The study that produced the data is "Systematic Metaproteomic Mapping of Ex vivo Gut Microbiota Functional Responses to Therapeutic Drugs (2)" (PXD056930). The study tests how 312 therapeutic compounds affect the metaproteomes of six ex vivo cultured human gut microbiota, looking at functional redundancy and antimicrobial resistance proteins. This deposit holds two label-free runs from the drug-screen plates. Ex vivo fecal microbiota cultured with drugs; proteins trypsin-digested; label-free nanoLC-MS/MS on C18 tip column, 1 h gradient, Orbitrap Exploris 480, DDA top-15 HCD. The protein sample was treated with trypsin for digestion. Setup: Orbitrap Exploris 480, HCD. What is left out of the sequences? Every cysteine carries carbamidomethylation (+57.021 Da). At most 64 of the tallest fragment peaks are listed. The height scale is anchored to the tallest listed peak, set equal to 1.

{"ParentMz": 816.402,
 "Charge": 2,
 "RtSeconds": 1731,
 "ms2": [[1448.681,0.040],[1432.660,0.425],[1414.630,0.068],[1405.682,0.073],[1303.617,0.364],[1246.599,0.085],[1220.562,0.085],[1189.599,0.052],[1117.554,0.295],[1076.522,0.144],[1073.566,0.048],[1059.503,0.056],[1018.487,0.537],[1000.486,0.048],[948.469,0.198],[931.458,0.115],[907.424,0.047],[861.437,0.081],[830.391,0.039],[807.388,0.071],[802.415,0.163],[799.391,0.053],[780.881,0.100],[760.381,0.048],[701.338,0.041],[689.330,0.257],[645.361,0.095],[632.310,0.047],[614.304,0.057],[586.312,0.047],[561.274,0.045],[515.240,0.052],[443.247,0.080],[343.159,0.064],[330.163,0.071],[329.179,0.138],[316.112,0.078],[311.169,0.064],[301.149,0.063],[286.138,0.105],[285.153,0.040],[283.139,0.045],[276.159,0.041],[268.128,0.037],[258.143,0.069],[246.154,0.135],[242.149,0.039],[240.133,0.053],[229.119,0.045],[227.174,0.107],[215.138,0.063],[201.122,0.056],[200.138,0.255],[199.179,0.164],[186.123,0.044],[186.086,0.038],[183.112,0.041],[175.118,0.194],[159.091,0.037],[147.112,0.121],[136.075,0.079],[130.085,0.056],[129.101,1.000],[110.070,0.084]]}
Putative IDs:
1) AKEGEVSEIGAWEAR - 99%
Modified residues: none | Calculated monoisotopic mass: 1630.7951 Da | Explained intensity: 55% | Backbone bonds with an ion: 13 of 14 | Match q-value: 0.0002 | Order not fixed by the main ion series: W12-E13
Marked peaks: 1018.487 is y9, 1432.660 is y13, 1303.617 is y12, 1117.554 is y10, 689.330 is y6, 200.138 is b2, 175.118 is y1, 802.415 is y7, 329.179 is b3, 246.154 is y2, 931.458 is y8, 286.138 is int. GEV, 780.881 is y14++, 1246.599 is y11, 316.112 is int. EGE, 330.163 is int. SEI, 807.388 is prec-H2O++, 258.143 is int. KE, 311.169 is b3-H2O, 614.304 is b6, 240.133 is int. KE-H2O, 515.240 is b5, 1000.486 is b10, 632.310 is y5, 586.312 is a6, 561.274 is y4, 183.112 is b2-NH3, 701.338 is b7, 242.149 is int. IGA, 268.128 is int. GEV-H2O, 159.091 is imm W